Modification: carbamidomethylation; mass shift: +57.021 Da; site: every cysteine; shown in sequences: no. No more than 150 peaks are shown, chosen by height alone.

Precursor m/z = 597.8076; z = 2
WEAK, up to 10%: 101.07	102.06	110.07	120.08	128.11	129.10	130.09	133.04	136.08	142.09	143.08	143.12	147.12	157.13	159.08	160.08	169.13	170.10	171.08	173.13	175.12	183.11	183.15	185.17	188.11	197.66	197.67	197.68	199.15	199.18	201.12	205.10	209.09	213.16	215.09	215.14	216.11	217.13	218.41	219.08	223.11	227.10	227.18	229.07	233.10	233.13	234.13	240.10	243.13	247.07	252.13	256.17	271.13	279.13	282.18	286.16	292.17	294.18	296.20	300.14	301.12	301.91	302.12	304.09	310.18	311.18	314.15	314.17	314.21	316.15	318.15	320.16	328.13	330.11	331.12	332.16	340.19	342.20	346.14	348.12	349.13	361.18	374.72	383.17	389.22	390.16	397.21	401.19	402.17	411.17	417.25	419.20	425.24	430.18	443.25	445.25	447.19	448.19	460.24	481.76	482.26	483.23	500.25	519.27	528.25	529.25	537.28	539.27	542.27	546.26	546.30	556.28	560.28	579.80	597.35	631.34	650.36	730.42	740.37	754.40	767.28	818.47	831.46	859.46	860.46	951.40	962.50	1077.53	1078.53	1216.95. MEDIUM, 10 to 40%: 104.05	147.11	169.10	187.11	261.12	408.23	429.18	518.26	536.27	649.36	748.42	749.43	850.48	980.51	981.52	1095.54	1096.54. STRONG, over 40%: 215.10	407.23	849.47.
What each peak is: 147.11 (y1 +K), 310.18 (y2 +Y), 407.23 (y3 +P), 536.27 (y4 +E), 649.36 (y5 +I), 748.42 (y6 +V), 374.72 (y6++), 849.47 (y7 +T), 425.24 (y7++), 980.51 (y8 +M), 1095.54 (y9 +D), 215.10 (b2 +VD), 346.14 (b3 +M), 447.19 (b4 +T), 546.26 (b5 +V), 129.10 (y1-H2O), 130.09 (y1-NH3), 292.17 (y2-H2O), 389.22 (y3-H2O), 518.26 (y4-H2O), 631.34 (y5-H2O), 730.42 (y6-H2O), 831.46 (y7-H2O), 962.50 (y8-H2O), 481.76 (y8-H2O++), 1077.53 (y9-H2O), 539.27 (y9-H2O++), 328.13 (b3-H2O), 429.18 (b4-H2O), 528.25 (b5-H2O), 187.11 (a2), 318.15 (a3), 419.20 (a4), 173.13 (TV-CO internal), 183.11 (TV-H2O internal), 185.17 (VI-CO internal), 201.12 (TV internal), 205.10 (MT-CO internal), 209.09 (EP-H2O internal), 213.16 (VI internal), 215.09 (MT-H2O internal), 215.14 (IE-CO internal), 219.08 (DM-CO internal), 227.10 (EP internal), 233.10 (MT internal), 233.13 (PY-CO internal), 243.13 (IE internal), 247.07 (DM internal), 261.12 (PY internal), 296.20 (TVI-H2O internal), 314.15 (MTV-H2O internal), 314.21 (TVI internal), 330.11 (DMT-H2O internal), 332.16 (MTV internal), 340.19 (IEP internal), 342.20 (VIE internal), 348.12 (DMT internal), 443.25 (TVIE internal), 445.25 (MTVI internal), 102.06 (imm(E)), 104.05 (imm(M)), 136.08 (imm(Y)), 188.11 (a2 isotope), 216.11 (b2 isotope), 234.13 (PY-CO internal isotope), 311.18 (y2 isotope), 331.12 (DMT-H2O internal isotope), 349.13 (DMT internal isotope), 408.23 (y3 isotope), 430.18 (b4-H2O isotope), 448.19 (b4 isotope), 482.26 (y8-H2O++ isotope), 519.27 (y4-H2O isotope), 529.25 (b5-H2O isotope), 537.28 (y4 isotope), 650.36 (y5 isotope), 749.43 (y6 isotope), 850.48 (y7 isotope), 981.52 (y8 isotope), 1078.53 (y9-H2O isotope), 1096.54 (y9 isotope)
Peptide candidates: {"VDMTVIEPYK": "almost certain, 99%"}
Mods: none | Elemental formula: C54H87N11O17S | Calculated mass: 1193.6002 Da | Precursor error: +0.4 ppm | Explained intensity: 88% | Protein's organism: Homo sapiens | Residues whose order the peaks leave open: none

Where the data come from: Taxonomy: Homo sapiens. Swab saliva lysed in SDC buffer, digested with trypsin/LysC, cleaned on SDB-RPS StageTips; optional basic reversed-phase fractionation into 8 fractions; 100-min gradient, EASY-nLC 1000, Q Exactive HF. Enzymatic digestion was performed using trypsin. MS2 fragmentation method: HCD.